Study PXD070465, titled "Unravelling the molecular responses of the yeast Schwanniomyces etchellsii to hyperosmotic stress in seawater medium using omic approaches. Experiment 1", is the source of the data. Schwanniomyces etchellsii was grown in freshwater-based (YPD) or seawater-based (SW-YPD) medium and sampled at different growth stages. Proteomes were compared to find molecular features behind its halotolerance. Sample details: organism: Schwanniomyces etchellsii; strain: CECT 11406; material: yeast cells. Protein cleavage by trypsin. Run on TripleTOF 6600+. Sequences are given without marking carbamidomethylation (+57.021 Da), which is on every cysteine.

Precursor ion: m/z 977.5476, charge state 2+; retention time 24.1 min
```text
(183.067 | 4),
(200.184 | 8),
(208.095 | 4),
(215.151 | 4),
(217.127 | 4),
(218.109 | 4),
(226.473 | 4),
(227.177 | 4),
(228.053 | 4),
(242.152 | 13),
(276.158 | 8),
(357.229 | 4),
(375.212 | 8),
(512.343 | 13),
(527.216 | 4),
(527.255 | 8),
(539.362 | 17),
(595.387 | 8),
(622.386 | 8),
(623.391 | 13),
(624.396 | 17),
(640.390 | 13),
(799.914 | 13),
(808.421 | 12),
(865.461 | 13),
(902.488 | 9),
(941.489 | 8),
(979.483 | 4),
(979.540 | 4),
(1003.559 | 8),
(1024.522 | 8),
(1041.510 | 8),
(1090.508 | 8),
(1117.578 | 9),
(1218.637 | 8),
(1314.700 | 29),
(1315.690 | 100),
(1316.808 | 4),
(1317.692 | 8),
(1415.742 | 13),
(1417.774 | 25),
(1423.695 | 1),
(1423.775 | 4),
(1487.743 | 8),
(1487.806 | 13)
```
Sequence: ILLQATPTDVNSNLVVEK
ID confidence: 0.90
PTMs: none | Monoisotopic mass: 1953.0783 Da | Precursor mass error: +1.2 ppm | Share of listed intensity explained: 19% | Bond coverage: 5 of 17 | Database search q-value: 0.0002 | Order taken from the database: L3-A5, P7-V10, N11-V16, E17-K18
Labelled peaks: y12 (1314.700), b5 (539.362), b6-NH3 (623.391), y13 (1415.742), y8 (902.488), y2 (276.158), b2 (227.177)